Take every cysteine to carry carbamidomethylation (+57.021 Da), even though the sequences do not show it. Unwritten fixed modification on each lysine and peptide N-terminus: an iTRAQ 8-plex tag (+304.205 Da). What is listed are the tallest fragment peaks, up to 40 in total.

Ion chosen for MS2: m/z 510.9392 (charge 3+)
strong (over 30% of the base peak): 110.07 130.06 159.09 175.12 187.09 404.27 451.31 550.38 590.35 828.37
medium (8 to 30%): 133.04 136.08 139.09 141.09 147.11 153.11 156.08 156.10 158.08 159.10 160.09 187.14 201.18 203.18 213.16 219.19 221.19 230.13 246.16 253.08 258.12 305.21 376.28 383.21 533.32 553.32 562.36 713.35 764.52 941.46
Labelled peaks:
175.12  y1 +R
246.16  y2 +A
383.21  y3 +H
553.32  y5 +GI
713.35  y6 +C
828.37  y7 +D
941.46  y8 +I
590.35  b2 +VW
376.28  a1
562.36  a2
110.07  H immonium
133.04  C(cam) immonium
159.09  W immonium
First choice: VWIDCGIHAR [99%]
Formula: C61[13C]7H107N20[15N]O17S | Precursor error: -8.0 ppm | Matched intensity: 36% | Cleavages seen: 7 of 9 | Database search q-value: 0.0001 | Precursor neutral mass: 1529.796 Da | Termini: one end was not made by the enzyme

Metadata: Species: Penaeus vannamei. Recorded for this sample: material: hepatopancreas; treatment: white spot syndrome virus infection; time: 12 h post infection. Digested with trypsin. Spectra from Q Exactive HF.